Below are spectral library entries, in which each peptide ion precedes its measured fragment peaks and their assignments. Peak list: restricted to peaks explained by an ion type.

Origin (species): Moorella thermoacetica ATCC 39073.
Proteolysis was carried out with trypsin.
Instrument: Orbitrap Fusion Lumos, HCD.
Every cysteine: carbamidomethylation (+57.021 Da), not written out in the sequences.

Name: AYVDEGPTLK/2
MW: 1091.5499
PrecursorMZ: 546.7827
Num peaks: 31
129.102 19 y1-18
130.087 13 y1-17
136.076 561 imm(Y)
147.113 27 y1
171.113 11 int(PT-28)
187.108 21 int(VD-28)
199.108 12 int(PT)
207.113 999 a2
215.103 37 int(VD)
235.108 401 b2
235.144 83 int(YV-28)
238.118 20 int(GPT-18)
245.078 12 int(DE)
256.129 22 int(GPT)
260.197 42 y2
263.139 22 int(YV)
302.099 13 int(DEG)
334.179 24 b3
378.166 14 int(YVD)
440.289 18 y4-18
458.297 93 y4
497.309 16 y5-18
515.319 261 y5
626.350 63 y6-18
644.361 281 y6
741.377 48 y7-18
742.368 23 y7-17
759.388 769 y7
840.447 29 y8-18
858.456 770 y8
1021.514 27 y9
How sure: 0.99